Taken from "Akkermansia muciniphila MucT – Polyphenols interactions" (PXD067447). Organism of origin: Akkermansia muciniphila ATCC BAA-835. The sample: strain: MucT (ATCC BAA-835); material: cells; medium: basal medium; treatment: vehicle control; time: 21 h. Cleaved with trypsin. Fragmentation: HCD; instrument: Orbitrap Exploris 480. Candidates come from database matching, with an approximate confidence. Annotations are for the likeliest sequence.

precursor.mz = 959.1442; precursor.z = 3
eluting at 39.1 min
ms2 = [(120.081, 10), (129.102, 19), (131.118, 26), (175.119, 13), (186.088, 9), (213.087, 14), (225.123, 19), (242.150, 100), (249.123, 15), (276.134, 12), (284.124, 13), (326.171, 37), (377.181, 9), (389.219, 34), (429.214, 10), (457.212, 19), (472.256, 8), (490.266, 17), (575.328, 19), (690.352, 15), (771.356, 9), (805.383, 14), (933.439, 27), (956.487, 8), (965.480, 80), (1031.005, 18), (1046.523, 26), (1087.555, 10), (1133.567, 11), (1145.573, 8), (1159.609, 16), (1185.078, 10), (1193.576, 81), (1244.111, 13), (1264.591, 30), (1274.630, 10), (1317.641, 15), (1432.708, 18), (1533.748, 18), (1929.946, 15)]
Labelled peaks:
ion	m/z
Imm-F	120.081
y1	175.119
int. AGG	186.088
int. PD	213.087
b2-NH3	225.123
b2	242.150
int. FT	249.123
int. QF	276.134
int. PAD	284.124
int. PDL	326.171
int. QFT	377.181
b3	389.219
int. PDLM	457.212
b4-H2O	472.256
b4	490.266
y6	575.328
y7	690.352
y8	805.383
y9	933.439
y19-H2O(2+)	956.487
y19(2+)	965.480
y20(2+)	1031.005
y10	1046.523
y21(2+)	1087.555
y11	1159.609
y23-NH3(2+)	1185.078
y23(2+)	1193.576
y24(2+)	1244.111
y12	1274.630
y25(2+)	1317.641
y14	1432.708
y15	1533.748
y19	1929.946
Plausible peptides:
#1 IQFTPDLMPADITGTDIIQDDSAGGKR, probability 0.99
Modified residues: none
Chemical formula: C123H199N33O44S
Calculated mass: 2874.4069 Da
Error: +1.3 ppm
Intensity explained: 87%
Backbone bonds with an ion: 16 of 26
Species: Akkermansia muciniphila
Observed mass: 2874.411 Da
Stretches of unproven order: I1-Q2, P5-D6, P9-I12, G14-T15, S22-K26